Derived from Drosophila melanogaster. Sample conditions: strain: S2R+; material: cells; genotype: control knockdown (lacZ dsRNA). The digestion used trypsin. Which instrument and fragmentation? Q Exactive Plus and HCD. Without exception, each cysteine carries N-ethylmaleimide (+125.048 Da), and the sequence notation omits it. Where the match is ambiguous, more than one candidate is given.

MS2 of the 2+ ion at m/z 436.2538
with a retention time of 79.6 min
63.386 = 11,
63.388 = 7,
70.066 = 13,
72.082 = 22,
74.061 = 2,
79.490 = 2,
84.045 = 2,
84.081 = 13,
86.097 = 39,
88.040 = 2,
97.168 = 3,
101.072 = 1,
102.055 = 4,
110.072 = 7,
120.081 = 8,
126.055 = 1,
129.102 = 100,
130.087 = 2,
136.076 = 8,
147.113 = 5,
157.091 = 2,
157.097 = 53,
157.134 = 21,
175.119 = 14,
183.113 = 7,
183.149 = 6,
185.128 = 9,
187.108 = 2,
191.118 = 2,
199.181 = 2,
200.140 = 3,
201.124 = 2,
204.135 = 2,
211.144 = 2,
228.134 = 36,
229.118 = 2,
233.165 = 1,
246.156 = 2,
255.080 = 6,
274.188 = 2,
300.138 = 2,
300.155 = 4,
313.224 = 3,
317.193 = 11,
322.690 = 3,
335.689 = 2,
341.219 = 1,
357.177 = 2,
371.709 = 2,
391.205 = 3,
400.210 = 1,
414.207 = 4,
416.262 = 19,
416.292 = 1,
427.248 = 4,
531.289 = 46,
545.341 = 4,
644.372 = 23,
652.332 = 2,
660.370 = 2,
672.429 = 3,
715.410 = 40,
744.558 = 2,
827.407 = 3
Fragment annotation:
ion	m/z
y1 +R	175.119
y2 +A	246.156
y3 +A	317.193
y4 +V	416.262
y5 +D	531.289
y6 +L	644.372
y6^2	322.690
y7 +A	715.410
b2 +GV	157.097
b3 +A	228.134
b4 +L	341.219
a2	129.102
a3	200.140
a4	313.224
precursor-H2O^2	427.248
AL-CO internal	157.134
AL internal	185.128
LD-CO internal	201.124
LD internal	229.118
ALD internal	300.155
DVAA internal	357.177
immonium V	72.082
immonium L/I	86.097
immonium D	88.040
Best candidate: GVALDVAAR
Est. probability: 0.99
Modified residues: none | Elemental formula: C37H66N12O12 | Calculated mass: 870.4923 Da | Precursor mass error: +0.8 ppm | Explained intensity: 75% | Cleavages seen: 7 of 8 | Protein: Hexosyltransferase (Chsy, Q7KUZ9) | Protein positions: 602-610 | Taxon: Drosophila melanogaster